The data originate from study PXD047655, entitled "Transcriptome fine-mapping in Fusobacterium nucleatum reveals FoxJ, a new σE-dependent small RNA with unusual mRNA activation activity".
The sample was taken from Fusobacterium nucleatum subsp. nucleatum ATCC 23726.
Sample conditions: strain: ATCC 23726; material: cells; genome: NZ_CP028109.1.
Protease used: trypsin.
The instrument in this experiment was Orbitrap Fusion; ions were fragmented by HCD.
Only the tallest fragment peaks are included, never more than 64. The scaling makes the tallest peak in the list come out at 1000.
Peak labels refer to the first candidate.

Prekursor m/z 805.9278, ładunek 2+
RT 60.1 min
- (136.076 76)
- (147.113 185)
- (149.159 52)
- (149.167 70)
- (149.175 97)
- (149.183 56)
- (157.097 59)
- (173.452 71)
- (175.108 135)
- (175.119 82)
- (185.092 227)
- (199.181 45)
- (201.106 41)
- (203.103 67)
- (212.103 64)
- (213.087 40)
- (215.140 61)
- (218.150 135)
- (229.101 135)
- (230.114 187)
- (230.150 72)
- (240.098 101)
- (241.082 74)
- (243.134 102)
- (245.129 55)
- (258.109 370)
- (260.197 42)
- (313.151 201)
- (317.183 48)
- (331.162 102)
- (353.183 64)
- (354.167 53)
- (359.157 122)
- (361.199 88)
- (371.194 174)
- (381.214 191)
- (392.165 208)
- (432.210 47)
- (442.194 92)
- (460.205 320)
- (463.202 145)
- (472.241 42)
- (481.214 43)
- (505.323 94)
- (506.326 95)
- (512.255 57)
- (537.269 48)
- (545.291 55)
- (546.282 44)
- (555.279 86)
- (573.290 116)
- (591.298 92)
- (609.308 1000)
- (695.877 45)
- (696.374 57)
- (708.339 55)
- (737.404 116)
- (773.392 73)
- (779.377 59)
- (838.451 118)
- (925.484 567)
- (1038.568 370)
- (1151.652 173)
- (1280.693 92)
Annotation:
| m/z | ion |
|---|---|
| 609.308 | y5 |
| 925.484 | y8 |
| 258.109 | internal QE |
| 1038.568 | y9 |
| 460.205 | b4 |
| 185.092 | b2-H2O |
| 392.165 | internal PMY |
| 313.151 | b3-H2O |
| 381.214 | y3 |
| 230.114 | internal TQ |
| 147.113 | y1 |
| 371.194 | internal QEL |
| 1151.652 | y10 |
| 463.202 | internal PMYA |
| 229.101 | internal PM |
| 175.108 | a2 |
| 218.150 | y2 |
| 359.157 | internal TQE |
| 838.451 | y7 |
| 737.404 | y6 |
| 573.290 | b5 |
| 331.162 | b3 |
| 243.134 | internal EL |
| 240.098 | internal QE-H2O |
| 1280.693 | y11 |
| 442.194 | b4-H2O |
| 555.279 | b5-H2O |
| 136.076 | Y immonium |
| 230.150 | internal TK |
| 203.103 | b2 |
| 353.183 | internal QEL-H2O |
| 212.103 | internal TQ-H2O |
| 215.140 | internal EL-CO |
| 512.255 | y4 |
| 696.374 | y12-H2O++ iso1 |
| 545.291 | a5 |
| 317.183 | internal STK |
| 432.210 | a4 |
| 695.877 | y12-H2O++ |
| 472.241 | internal TQEL |
| 201.106 | internal PM-CO |
Ranking:
* TTQELISTKPMYAK: firm
Calculated mass: 1609.8385 Da | Error: +1.6 ppm | Bonds covered: 12 of 13 | Protein: Organic solvent tolerance-like N-terminal domain-containing protein (HMPREF0397_0632, D5RBP7) | Protein's organism: Fusobacterium nucleatum | Order taken from the database: none